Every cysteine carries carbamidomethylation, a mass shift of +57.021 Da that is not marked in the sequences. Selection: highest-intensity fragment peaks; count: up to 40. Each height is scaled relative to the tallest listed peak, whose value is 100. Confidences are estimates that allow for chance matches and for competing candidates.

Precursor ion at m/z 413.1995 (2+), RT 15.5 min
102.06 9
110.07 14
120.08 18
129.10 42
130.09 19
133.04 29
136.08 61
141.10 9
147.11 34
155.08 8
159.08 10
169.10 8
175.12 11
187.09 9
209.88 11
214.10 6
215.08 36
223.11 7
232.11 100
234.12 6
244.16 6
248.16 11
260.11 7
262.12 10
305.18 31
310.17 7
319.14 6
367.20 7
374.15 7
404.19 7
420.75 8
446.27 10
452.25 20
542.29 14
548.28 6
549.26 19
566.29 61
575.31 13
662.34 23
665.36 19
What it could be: {"CVNFGTK": 0.99}
Chemical formula: C35H56N10O11S
Calculated mass: 824.3851 Da
Bond coverage: 6 of 6
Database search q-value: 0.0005
From protein: Cysteine and glycine-rich protein 1-like (LOC116306377, A0A6P8IYN5)
Location: 69-75
Ions assigned: y1 (147.11) | y2 (248.16) | y3 (305.18) | y4 (452.25) | y5 (566.29) | y6 (665.36) | b2 (260.11) | b3 (374.15) | y1-H2O (129.10) | y1-NH3 (130.09) | y5-H2O (548.28) | y5-NH3 (549.26) | a1 (133.04) | a2 (232.11) | precursor-H2O 2+ (404.19) | GT internal (159.08) | NF-CO internal (234.12) | NF internal (262.12) | NFG internal (319.14) | immonium F (120.08)

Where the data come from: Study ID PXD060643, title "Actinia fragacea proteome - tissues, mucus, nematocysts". Material from Actinia fragacea was analysed. The sample: extract: SDT buffer protein extract, trypsin digest. Proteins were subjected to digestion with trypsin. The measurements were made on Q Exactive HF.